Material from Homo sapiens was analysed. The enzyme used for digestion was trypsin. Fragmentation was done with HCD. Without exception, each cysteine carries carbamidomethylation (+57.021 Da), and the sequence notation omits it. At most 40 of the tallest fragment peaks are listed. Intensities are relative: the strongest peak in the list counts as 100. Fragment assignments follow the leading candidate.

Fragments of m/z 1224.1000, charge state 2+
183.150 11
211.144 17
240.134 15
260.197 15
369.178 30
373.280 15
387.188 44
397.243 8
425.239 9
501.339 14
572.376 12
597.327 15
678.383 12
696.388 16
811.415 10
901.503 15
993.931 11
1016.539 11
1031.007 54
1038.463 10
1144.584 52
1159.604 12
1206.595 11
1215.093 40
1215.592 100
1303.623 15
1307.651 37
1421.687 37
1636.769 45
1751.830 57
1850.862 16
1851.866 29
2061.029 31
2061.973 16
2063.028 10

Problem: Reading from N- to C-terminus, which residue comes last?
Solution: Lysine, written K.

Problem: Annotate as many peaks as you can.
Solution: y2 +LK (260.197) | y3 +L (373.280) | y5 +GA (501.339) | y6 +A (572.376) | y9 +EEA (901.503) | y10 +D (1016.539) | y12 +GA (1144.584) | y13 +Y (1307.651) | y14 +N (1421.687) | y16 +NT (1636.769) | y17 +D (1751.830) | y18 +V (1850.862) | y20 +PI (2061.029) | y20 2+ (1031.007) | b3 +EKE (387.188) | b5 +PI (597.327) | b6 +V (696.388) | b7 +D (811.415) | b11 (1303.623) | b2-H2O (240.134) | b3-H2O (369.178) | b6-H2O (678.383) | b19-NH3 2+ (993.931) | parent-H2O 2+ (1215.093) | parent-NH3 2+ (1215.592) | internal PI-CO (183.150) | internal PI (211.144) | internal PIVD (425.239) | y18 M+1 (1851.866)

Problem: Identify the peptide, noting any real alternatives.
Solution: EKEPIVDNTNYGADEEAAGALLK - very high

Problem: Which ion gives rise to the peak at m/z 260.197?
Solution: m/z 260.197 represents y2, namely the last 2 residues (LK), charge 1+.